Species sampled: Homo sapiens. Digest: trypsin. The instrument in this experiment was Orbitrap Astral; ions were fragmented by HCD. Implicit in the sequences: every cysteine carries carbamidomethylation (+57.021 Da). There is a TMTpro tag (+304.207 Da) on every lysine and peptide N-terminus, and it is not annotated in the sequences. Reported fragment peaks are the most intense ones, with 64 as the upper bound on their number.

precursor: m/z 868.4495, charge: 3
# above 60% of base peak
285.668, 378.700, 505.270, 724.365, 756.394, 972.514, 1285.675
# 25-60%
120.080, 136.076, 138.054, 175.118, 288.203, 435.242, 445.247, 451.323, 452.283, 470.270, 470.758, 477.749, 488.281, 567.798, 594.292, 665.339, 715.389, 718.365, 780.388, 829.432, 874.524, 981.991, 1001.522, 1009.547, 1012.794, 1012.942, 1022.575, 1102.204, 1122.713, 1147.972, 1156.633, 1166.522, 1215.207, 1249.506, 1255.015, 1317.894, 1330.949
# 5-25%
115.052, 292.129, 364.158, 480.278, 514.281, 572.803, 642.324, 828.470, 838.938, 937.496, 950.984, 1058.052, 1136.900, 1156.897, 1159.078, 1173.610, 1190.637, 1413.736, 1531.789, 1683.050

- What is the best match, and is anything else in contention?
  HQADIASYQEAIQQLDAELR
Conf.: confident, 99%

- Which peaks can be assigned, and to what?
  imm Y	136.076
y1	175.118
b2^2	285.668
y2	288.203
int YQ	292.129
b4^2	378.700
b5^2	435.242
y4-18	470.270
b6^2	470.758
y8-18^2	477.749
y4	488.281
b7-18^2	505.270
b7^2	514.281
b10^2	724.365
b4	756.394
y13-17^2	780.388
y8	972.514
y17^2	981.991
b7-18	1009.547
y10	1156.633
y11	1285.675
y12	1413.736

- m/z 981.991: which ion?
  m/z 981.991 is y17^2: the last 17 residues (DIASYQEAIQQLDAELR), charge 2+.

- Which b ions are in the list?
  b2, b4, b5, b6, b7 and b10.

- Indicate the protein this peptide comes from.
  Neurofilament heavy polypeptide (NEFH, P12036), residues 353 to 372.

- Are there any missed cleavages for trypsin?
  Zero missed sites.